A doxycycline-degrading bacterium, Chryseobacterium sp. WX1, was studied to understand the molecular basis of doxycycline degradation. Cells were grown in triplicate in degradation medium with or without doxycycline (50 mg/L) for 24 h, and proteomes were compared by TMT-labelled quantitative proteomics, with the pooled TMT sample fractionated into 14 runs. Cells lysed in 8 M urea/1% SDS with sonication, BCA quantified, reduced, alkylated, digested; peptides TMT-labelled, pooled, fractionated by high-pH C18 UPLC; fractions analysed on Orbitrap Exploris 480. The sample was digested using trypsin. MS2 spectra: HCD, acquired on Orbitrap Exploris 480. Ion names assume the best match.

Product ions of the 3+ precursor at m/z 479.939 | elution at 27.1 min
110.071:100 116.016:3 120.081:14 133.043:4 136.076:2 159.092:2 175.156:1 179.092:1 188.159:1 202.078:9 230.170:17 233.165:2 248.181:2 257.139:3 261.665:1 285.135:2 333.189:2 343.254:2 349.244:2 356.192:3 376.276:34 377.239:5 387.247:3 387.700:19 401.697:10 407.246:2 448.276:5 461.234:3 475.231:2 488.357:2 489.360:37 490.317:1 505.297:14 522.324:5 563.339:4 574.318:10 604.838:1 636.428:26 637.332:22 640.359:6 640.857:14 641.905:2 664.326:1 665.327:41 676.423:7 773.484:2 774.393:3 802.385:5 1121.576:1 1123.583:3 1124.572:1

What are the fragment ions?
H immonium (110.071); b4 (665.327); y2 (489.360); y1 (376.276); y3 (636.428); a4 (637.332); intact tag (230.170); F immonium (120.081); b3 (505.297); b5²⁺ (401.697); b2 (448.276); b5 (802.385); b1 (377.239); C(cam) immonium (133.043); a5 (774.393); y4²⁺ (387.247); int HF-CO (257.139); int HF (285.135); b6²⁺ (475.231); y4 (773.484); a1 (349.244)

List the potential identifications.
[TMT6plex]-FAGC[Carbamidomethyl]HFIK[TMT6plex]
Certainty: very strong, 99%
Also possible: n/a

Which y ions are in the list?
y1, y2, y3 and y4.

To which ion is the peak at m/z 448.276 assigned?
The signal at m/z 448.276 corresponds to b2, namely the first 2 residues (FA), charge 1+.

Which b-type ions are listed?
b1, b2, b3, b4, b5 and b6.